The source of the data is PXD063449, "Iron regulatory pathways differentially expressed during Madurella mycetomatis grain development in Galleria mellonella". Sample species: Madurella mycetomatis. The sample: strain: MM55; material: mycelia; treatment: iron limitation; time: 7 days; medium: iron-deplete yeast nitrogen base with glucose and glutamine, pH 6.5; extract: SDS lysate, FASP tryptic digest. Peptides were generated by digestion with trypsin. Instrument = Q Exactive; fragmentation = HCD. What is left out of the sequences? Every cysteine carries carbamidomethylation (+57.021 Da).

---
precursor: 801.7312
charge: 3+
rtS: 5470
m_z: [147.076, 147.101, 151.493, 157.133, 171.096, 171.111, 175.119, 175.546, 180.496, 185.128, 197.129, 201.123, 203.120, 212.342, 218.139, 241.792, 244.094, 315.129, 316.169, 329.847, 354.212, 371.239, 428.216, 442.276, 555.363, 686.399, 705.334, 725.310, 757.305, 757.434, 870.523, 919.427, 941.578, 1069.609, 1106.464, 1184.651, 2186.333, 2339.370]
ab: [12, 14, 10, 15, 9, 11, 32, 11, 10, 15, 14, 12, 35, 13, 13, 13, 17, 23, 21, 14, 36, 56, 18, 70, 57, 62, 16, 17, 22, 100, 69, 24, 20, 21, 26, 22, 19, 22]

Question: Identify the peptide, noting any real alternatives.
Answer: VMTNSMNQEALDQALAMLAPVR (0.99)

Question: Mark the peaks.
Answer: y1+ at 175.119, y3+ at 371.239, y4+ at 442.276, y5+ at 555.363, y6+ at 686.399, y7+ at 757.434, y8+ at 870.523, y9+ at 941.578, y10+ at 1069.609, y11+ at 1184.651, b10+ at 1106.464, y3-NH3+ at 354.212, a2+ at 203.120, int(AL-CO) at 157.133, int(AL) at 185.128, int(PV) at 197.129, int(DQ) at 244.094, int(DQA) at 315.129, int(LAM) at 316.169, int(ALDQ) at 428.216